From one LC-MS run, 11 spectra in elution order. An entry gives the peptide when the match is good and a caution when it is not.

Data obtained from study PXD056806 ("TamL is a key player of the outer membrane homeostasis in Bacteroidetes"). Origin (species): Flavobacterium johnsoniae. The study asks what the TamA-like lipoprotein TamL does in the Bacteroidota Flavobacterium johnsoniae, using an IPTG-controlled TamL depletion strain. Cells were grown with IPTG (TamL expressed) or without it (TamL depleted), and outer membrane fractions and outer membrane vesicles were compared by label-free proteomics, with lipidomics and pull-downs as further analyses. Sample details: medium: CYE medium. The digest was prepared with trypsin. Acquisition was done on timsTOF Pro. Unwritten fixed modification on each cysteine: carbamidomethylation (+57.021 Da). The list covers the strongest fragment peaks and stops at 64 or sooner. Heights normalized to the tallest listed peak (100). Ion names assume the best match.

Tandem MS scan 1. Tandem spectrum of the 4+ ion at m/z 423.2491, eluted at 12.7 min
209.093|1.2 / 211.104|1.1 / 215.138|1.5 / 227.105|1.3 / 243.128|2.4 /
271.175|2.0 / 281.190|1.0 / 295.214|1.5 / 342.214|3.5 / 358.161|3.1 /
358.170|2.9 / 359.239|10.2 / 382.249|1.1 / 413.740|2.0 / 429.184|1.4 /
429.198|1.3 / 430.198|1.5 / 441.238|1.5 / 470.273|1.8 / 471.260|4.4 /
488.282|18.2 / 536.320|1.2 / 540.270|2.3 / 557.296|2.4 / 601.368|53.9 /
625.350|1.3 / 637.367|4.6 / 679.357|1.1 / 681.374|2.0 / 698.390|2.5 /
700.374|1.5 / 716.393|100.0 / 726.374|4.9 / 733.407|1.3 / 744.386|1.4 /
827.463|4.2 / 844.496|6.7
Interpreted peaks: y4-H2O (471.26) | b11(2+) (601.37) | y7-H2O (698.39) | y7 (716.39) | b6 (733.41) | y8-NH3 (827.46) | y8 (844.50)
Peptide: KFAWISLKGGISLNR (fair, 70%); or anything else (speculative, 30%)

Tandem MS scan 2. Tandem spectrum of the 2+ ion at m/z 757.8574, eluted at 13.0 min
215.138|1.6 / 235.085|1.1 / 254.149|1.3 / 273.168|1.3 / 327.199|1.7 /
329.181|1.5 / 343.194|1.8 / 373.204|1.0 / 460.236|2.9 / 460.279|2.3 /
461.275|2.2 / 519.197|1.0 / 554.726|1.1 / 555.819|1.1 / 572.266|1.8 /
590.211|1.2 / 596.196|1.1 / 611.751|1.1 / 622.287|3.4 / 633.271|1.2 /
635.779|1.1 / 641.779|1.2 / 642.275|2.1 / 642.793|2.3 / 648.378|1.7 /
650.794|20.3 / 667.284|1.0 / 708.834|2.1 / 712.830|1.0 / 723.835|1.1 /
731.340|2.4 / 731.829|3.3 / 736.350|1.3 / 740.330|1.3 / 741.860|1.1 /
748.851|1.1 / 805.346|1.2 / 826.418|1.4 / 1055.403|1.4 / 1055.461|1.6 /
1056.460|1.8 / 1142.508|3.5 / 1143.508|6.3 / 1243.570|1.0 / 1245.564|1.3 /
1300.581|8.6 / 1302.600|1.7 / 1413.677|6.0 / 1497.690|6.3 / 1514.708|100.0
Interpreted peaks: b2 (215.14) | b3-H2O (254.15) | b4 (373.20) | b5 (460.24) | y4 (460.28) | y11(2+) (622.29) | y12-H2O(2+) (641.78) | y12-NH3(2+) (642.28) | y12(2+) (650.79) | prec-H2O(2+) (748.85) | y9 (1055.46) | y9 13C (1056.46) | y10 (1142.51) | y11 (1243.57) | y12 (1300.58) | y13 (1413.68) | prec (1514.71)
Peptide: TIGTSDDNNHDVVK (good, 90%)
Protein: DUF1349 domain-containing protein (SAMN05444388_103156, A0A1M5KQV8)
Order not fixed by the main ion series: D6-H10, D11-K14

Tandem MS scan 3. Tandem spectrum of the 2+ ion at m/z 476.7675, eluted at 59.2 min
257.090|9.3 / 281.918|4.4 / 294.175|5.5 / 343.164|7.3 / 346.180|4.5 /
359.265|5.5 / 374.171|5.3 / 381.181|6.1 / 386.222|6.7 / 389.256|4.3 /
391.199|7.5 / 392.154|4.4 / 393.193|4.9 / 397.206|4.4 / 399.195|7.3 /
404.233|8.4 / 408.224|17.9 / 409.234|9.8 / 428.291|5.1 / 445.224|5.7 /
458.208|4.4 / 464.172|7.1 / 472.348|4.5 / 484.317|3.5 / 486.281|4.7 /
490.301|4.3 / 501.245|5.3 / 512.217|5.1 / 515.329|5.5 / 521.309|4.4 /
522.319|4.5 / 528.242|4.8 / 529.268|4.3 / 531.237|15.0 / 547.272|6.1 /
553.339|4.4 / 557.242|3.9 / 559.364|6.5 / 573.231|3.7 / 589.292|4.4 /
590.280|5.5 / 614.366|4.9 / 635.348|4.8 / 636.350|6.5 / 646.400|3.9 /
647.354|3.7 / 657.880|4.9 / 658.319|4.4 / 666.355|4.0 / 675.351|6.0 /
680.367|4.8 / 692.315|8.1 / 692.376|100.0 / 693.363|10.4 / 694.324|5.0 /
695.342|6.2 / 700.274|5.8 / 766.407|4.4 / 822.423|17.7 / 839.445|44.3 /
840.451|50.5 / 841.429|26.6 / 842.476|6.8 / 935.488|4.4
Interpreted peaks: y2 (294.18) | y3-NH3 (391.20) | y3 (408.22) | y4 (521.31) | y5 (635.35) | y6-NH3 (675.35) | y6 (692.38) | y7-NH3 (822.42) | y7 (839.45)
Peptide: IFGNINFK (firm, 99%)
Protein: Translocation and assembly module TamB C-terminal domain-containing protein (SAMN05444388_10262, A0A1M5IEC4)
Order not fixed by the main ion series: F7-K8

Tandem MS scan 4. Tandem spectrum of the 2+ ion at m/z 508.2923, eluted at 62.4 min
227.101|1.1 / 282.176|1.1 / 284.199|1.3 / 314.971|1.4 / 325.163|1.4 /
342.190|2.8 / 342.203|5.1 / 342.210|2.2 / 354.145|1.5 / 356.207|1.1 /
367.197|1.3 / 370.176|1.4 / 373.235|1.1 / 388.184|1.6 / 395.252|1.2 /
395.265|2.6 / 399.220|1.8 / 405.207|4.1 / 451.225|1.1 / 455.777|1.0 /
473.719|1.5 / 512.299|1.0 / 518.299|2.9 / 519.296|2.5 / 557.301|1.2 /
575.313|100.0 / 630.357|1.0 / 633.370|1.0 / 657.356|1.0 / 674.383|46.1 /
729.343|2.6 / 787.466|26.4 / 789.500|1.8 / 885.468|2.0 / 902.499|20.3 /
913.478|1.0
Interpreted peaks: b3 (342.20) | y3-NH3 (388.18) | y3 (405.21) | y4 (518.30) | y5-H2O (557.30) | y5 (575.31) | y6-NH3 (657.36) | y6 (674.38) | y7 (787.47) | y8-NH3 (885.47) | y8 (902.50)
Peptide: LDLVGLTER (firm, 99%)
Protein: ABC transporter related (Fjoh_4932, A5FA38)
Order not fixed by the main ion series: T7-R9

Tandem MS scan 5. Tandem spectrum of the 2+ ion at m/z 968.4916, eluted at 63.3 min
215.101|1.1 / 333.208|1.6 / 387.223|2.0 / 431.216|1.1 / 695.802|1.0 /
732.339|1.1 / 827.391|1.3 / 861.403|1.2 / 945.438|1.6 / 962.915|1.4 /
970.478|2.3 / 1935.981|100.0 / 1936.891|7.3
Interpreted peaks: b2 (215.10) | y3 (333.21) | y4-NH3 (387.22) | b7 (732.34) | prec (1935.98)
Peptide: VDSLTTDIEEVKDSAVSK (tentative, 60%); or anything else (tentative, 40%)

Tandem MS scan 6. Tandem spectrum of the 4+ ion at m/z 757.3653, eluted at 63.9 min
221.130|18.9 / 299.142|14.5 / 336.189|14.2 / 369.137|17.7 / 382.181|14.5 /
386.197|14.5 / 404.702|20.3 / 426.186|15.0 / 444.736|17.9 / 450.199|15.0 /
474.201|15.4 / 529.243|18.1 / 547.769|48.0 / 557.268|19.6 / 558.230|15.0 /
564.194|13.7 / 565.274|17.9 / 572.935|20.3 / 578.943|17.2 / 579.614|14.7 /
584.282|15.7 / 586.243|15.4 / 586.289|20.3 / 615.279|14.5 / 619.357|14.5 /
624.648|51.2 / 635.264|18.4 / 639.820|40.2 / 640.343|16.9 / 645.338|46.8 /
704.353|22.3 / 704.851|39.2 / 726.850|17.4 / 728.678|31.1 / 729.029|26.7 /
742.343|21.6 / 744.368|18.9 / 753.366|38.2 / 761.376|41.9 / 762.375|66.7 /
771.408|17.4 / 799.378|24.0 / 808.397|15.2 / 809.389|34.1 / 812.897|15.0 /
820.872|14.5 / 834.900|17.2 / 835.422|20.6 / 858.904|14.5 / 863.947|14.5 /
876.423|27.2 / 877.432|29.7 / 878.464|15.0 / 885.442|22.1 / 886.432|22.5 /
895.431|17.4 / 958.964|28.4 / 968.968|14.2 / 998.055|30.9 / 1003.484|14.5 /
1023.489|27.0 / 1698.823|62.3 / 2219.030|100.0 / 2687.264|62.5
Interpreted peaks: y3-NH3 (386.20) | y6(2+) (404.70) | internal FSQS (450.20) | b11(2+) (639.82) | y5 (645.34) | b12(2+) (704.35) | y12(2+) (753.37) | b13(2+) (761.38) | y6 (808.40) | b14(2+) (834.90) | b15-H2O(2+) (876.42) | y7-H2O (877.43) | b15(2+) (885.44) | y7 (895.43) | b16(2+) (958.96) | y8 (1023.49) | b19 (2219.03)
Peptide: APEQKPHVYDIENFTFSQSYNQVER (good, 90%)
Protein: Protein involved in gliding motility SprA (SAMN05444388_101261, A0A1M5G5I4)
Order not fixed by the main ion series: A1-I11, N21-R25

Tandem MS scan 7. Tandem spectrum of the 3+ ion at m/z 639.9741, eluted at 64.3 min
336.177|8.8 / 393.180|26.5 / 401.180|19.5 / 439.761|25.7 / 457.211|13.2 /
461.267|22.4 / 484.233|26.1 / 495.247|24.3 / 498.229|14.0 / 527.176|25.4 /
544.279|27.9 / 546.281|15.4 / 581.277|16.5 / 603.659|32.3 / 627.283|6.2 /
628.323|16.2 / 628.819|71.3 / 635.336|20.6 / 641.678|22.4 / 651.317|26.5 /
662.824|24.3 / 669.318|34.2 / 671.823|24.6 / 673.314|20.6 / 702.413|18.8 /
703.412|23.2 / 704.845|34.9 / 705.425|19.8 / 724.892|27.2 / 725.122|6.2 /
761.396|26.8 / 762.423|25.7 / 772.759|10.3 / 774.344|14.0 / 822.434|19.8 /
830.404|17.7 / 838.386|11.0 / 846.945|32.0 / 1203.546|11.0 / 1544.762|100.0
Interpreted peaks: b4-H2O (457.21) | y4 (544.28) | y10(2+) (628.32) | y11-H2O(2+) (662.82) | y11(2+) (671.82) | y5 (673.31) | y14(2+) (838.39) | y13 (1544.76)
Peptide: ELMTTSPKDLEESFYK (good, 90%)
Protein: Phosphomannomutase (SAMN05444388_10393, A0A1M5KJH4)
Order not fixed by the main ion series: E1-L2, P7-E11, S13-K16

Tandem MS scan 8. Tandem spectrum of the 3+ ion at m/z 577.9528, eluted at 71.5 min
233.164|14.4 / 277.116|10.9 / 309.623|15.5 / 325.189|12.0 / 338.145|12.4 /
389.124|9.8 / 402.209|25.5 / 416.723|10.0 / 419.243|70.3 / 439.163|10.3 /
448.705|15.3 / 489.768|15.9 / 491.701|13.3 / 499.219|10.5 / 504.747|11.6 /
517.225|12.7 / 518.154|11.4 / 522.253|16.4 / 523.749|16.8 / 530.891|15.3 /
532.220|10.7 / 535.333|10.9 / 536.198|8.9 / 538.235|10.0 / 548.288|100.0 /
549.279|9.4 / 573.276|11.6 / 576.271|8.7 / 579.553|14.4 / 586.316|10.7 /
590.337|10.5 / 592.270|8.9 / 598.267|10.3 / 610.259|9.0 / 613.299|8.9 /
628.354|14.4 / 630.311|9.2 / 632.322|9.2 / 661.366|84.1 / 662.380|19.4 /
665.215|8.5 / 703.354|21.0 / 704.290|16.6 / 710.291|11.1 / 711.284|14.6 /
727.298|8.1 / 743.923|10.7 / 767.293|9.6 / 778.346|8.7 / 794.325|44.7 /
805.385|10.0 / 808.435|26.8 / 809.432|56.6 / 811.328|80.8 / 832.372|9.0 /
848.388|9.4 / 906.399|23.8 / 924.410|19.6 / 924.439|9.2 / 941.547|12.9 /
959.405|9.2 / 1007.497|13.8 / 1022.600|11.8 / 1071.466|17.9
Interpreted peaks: y3-NH3 (402.21) | y3 (419.24) | b4 (538.24) | y4 (548.29) | y5 (661.37) | b6 (710.29) | y6 (808.44) | b7 (811.33) | b8-H2O (906.40) | b8 (924.41) | b9 (1071.47)
Peptide: M(ox)FKDGDTIFIEPFR (firm, 99%)
Order not fixed by the main ion series: M1-D4, G5-D6, P12-R14

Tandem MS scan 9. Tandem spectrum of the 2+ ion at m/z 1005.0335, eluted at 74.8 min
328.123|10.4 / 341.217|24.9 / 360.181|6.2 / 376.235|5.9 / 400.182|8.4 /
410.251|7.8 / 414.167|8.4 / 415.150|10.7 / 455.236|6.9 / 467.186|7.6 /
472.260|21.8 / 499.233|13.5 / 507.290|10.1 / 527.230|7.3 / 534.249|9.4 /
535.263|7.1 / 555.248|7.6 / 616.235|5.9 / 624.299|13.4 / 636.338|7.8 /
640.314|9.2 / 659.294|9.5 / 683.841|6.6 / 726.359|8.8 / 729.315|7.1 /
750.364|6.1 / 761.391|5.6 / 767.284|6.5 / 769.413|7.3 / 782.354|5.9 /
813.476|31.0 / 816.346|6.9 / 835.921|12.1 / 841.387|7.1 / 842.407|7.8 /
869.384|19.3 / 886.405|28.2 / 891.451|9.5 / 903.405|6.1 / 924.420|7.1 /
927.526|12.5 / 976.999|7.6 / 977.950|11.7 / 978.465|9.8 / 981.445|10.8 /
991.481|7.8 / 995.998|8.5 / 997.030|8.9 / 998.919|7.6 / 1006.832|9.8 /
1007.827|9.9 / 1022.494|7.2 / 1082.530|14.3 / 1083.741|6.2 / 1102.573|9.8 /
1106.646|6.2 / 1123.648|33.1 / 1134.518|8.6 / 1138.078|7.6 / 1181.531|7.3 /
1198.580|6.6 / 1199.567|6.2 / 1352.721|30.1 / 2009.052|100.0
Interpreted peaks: b3 (341.22) | b4-NH3 (455.24) | b4 (472.26) | internal PVNPDL (636.34) | b6-NH3 (640.31) | y14(2+) (769.41) | y7 (813.48) | b8-NH3 (869.38) | b8 (886.41) | y16(2+) (891.45) | y8 (927.53) | b10 (1082.53) | y10 (1123.65) | y12 (1352.72) | prec (2009.05)
Peptide: NILMNANDPVNPDLLVTR (good, 90%)
Protein: TonB-dependent siderophore receptor (Fjoh_3331, A5FEM7)
Order not fixed by the main ion series: N1-I2, N5-A6, N7-D8, P9-V10, P12-R18

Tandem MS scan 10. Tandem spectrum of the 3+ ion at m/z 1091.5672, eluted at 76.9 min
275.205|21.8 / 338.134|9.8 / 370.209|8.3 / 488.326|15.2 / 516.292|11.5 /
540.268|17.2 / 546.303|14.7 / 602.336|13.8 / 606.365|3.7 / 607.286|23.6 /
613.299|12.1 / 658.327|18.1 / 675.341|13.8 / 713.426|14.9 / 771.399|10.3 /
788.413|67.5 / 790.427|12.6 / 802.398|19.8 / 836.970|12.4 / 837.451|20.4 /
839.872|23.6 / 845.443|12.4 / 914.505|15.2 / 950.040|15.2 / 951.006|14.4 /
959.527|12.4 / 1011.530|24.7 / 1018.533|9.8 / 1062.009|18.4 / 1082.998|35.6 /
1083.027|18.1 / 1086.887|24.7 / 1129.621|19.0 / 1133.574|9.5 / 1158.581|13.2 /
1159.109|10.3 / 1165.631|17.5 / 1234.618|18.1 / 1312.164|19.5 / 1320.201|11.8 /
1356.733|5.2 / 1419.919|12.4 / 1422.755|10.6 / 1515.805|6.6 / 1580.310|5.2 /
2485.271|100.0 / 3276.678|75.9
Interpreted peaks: y2 (275.21) | y5 (606.37) | b6 (675.34) | b7 (788.41) | b8 (845.44) | y8 (1018.53) | y22-NH3(2+) (1234.62) | b13 (1356.73) | y28(2+) (1580.31) | y22 (2485.27)
Peptide: IMTSELLGLGLLDKADVQNENPEWPAYKK (good, 90%)
Protein: Xaa-Pro aminopeptidase (SAMN05444388_109128, A0A1M5S5B0)
Order not fixed by the main ion series: M2-L6, L9-D13, K14-N21, P22-W24, P25-Y27

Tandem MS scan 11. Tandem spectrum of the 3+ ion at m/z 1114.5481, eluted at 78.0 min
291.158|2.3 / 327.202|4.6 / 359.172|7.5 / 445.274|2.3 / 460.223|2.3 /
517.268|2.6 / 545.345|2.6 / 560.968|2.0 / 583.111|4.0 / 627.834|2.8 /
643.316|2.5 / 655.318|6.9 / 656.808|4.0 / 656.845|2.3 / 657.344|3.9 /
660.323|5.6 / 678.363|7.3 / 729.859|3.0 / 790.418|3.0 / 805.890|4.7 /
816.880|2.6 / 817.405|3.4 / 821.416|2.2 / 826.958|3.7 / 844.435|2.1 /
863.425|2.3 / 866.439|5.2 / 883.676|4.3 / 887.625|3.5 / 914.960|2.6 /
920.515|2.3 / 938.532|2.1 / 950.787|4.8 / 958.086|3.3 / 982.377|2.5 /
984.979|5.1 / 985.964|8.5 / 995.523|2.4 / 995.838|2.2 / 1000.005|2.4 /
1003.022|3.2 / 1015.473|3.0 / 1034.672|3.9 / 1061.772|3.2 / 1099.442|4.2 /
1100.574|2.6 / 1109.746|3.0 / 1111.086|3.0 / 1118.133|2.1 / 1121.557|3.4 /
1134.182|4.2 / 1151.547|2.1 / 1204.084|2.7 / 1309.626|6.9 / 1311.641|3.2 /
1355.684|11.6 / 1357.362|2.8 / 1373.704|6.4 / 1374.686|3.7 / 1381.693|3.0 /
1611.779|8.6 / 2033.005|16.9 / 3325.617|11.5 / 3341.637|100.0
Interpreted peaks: internal VNL (327.20) | internal PFN (359.17) | y4 (445.27) | b11-H2O(2+) (627.83) | y11(2+) (655.32) | b6-H2O (678.36) | y7 (790.42) | y14(2+) (805.89) | b15(2+) (866.44) | b16(2+) (914.96) | y17(2+) (984.98) | b9 (1100.57) | y20(2+) (1121.56) | y11 (1309.63) | b12-H2O (1355.68) | b12 (1373.70) | b18 (2033.01) | prec (3341.64)
Peptide: LAERPEIQYATTPFNPGFPQYMMDVNLAK (good, 90%)
Protein: Multidrug transporter AcrB (BKM63_20015, A0A1J7BNS7)
Order not fixed by the main ion series: L1-Y9, A10-T12, P13-N15, G17-F18, P19-M22, M23-V25, N26-K29